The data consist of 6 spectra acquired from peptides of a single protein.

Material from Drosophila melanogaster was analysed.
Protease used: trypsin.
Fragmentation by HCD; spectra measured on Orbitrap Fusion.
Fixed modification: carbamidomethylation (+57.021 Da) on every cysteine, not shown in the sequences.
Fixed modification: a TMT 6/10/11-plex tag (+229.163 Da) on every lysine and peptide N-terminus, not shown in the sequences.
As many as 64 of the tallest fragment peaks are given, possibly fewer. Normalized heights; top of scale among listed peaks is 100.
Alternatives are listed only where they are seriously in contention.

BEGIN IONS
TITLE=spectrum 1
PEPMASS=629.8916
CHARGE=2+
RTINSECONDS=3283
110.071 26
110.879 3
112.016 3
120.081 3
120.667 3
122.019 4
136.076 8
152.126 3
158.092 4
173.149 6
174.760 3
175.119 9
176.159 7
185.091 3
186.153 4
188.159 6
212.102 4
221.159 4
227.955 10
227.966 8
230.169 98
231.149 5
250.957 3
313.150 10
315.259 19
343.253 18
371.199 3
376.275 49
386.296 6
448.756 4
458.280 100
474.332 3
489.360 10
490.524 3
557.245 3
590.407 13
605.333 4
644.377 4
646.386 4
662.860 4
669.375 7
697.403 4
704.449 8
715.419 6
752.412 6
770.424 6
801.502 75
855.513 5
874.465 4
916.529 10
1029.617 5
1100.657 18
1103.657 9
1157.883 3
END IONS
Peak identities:
212.102	internal PN
230.169	intact tag
313.150	internal PNT
315.259	a1
343.253	b1
376.275	y1
458.280	b2
489.360	y2
590.407	y3
669.375	b4
704.449	y4
752.412	b5-H2O
770.424	b5
801.502	y5
916.529	y6
Sequence: LDPNTIK (prob. 99%)

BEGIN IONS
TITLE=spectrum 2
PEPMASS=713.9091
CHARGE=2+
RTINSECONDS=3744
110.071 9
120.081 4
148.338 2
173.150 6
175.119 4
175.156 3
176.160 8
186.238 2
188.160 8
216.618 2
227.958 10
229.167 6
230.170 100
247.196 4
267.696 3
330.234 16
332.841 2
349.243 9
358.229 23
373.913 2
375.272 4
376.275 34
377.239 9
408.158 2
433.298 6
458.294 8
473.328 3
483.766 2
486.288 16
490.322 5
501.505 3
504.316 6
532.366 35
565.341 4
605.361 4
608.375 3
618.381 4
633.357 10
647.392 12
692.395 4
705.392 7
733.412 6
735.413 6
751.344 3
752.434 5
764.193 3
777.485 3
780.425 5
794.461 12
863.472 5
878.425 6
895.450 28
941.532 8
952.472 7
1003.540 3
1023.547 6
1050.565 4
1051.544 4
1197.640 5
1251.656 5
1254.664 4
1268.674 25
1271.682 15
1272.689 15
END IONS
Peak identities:
120.081	immonium F
230.170	intact tag
330.234	a1
358.229	b1
376.275	y1
458.294	a2
486.288	b2
532.366	y3
605.361	a3
633.357	b3
647.392	y4
705.392	parent-NH3++
752.434	a4
780.425	b4
794.461	y5
878.425	b5-NH3
895.450	b5
941.532	y6
952.472	b6
1023.547	a7
1051.544	b7
Sequence: QQFFDGVK (prob. 99%)

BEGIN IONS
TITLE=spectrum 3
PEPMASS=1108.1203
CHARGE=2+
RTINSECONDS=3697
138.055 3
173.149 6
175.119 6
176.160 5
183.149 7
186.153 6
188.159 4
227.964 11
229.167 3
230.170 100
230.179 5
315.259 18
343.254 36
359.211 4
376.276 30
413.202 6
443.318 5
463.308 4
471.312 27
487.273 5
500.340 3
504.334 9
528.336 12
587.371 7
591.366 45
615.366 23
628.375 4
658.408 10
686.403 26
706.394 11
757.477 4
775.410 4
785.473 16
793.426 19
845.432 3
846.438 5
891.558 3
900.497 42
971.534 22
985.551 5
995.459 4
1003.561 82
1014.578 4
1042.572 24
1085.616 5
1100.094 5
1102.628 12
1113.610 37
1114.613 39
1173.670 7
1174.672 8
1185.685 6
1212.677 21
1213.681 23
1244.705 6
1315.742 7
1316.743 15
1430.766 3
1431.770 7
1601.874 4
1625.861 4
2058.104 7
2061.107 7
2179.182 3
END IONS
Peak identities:
230.170	intact tag
315.259	a1
343.254	b1
376.276	y1
413.202	internal PLSD
443.318	a2
471.312	b2
500.340	a3
504.334	y2
528.336	b3
587.371	a4
591.366	y3
615.366	b4
658.408	a5
686.403	b5
706.394	y4
757.477	a6
775.410	y5-H2O
785.473	b6
793.426	y5
900.497	b7
971.534	b8
985.551	y7-H2O
1003.561	y7
1014.578	a9
1042.572	b9
1085.616	a10
1102.628	y8
1113.610	b10
1114.613	b10 isotope
1173.670	y9
1174.672	y9 isotope
1212.677	b11
1213.681	b11 isotope
1244.705	y10
1315.742	y11
1430.766	y12
Sequence: LQGSAVDAAAVPLSDSQK (prob. 99%)

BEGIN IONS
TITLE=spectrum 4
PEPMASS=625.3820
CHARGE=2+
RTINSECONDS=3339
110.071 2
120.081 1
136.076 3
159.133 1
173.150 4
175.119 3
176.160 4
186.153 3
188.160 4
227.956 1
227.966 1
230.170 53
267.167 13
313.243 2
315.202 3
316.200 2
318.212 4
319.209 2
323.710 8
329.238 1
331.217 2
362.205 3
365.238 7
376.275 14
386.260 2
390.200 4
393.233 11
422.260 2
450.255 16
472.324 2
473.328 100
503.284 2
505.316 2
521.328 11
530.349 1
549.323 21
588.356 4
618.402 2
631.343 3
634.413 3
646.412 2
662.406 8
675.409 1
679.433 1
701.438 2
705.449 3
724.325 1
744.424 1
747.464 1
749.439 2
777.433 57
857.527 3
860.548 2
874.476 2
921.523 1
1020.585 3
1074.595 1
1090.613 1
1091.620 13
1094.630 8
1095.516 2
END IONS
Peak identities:
136.076	immonium Y
230.170	intact tag
365.238	a1
376.275	y1
393.233	b1
422.260	a2
450.255	b2
473.328	y2
521.328	a3
549.323	b3
588.356	y3
634.413	a4
662.406	b4
701.438	y4
749.439	a5
777.433	b5
857.527	y6
Sequence: YGVIDPK (prob. 98%)

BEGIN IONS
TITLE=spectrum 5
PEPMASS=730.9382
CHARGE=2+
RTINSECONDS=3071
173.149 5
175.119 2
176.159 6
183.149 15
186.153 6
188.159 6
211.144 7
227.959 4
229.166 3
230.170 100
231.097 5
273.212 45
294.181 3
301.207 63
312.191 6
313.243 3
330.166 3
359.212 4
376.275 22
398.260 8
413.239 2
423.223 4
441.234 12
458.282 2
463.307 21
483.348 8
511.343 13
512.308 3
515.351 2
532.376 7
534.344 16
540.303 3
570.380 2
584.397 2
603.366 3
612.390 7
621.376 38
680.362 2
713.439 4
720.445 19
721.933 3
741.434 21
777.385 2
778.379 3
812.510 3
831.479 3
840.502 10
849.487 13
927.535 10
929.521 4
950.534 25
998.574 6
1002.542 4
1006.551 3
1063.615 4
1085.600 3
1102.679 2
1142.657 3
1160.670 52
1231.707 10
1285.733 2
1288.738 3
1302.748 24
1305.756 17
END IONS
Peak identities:
183.149	internal PI-CO
211.144	internal PI
230.170	intact tag
231.097	internal TE
273.212	a1
294.181	internal PIT-H2O
301.207	b1
312.191	internal PIT
330.166	internal TEV
376.275	y1
398.260	b2
441.234	internal PITE
463.307	y2
483.348	a3
511.343	b3
534.344	y3
540.303	internal PITEV
584.397	a4
603.366	y4-H2O
612.390	b4
621.376	y4
713.439	a5
720.445	y5
721.933	parent-H2O++
741.434	b5
812.510	a6
831.479	y6-H2O
840.502	b6
849.487	y6
927.535	b7
950.534	y7
998.574	b8
1063.615	y8
1085.600	b9
1142.657	y9-H2O
1160.670	y9
Sequence: APITEVSASK (prob. 99%)

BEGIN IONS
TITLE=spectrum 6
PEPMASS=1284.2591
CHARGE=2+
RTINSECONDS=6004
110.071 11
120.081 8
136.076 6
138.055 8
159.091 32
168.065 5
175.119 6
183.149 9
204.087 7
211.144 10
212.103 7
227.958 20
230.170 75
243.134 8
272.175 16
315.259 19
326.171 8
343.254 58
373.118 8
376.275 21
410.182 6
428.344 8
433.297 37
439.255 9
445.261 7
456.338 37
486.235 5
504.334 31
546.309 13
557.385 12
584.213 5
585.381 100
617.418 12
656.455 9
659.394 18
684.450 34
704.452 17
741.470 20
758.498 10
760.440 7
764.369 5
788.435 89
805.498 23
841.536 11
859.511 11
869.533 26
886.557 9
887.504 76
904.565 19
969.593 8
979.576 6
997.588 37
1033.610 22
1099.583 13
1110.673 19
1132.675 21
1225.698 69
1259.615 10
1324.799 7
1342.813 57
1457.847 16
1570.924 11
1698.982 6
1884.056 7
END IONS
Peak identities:
183.149	internal PI-CO
211.144	internal PI
230.170	intact tag
243.134	internal IE
315.259	a1
326.171	internal IDP
343.254	b1
376.275	y1
428.344	a2
433.297	y2
439.255	internal IDPI
456.338	b2
504.334	y3
557.385	a3
585.381	b3
617.418	y4
656.455	a4
684.450	b4
704.452	y5
741.470	b5
805.498	y6
841.536	a6
869.533	b6
886.557	y7-H2O
904.565	y7
969.593	a7
979.576	b7-H2O
997.588	b7
1033.610	y8
1110.673	b8
1132.675	y9
1225.698	b9
1324.799	y11-H2O
1342.813	y11
1457.847	y12
1570.924	y13
1698.982	y14
1884.056	y16
Sequence: LIEVGQQIDPIVEVTSLAGK (prob. 99%)

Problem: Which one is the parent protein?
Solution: Protein 4.1 homolog (cora, Q9V8R9).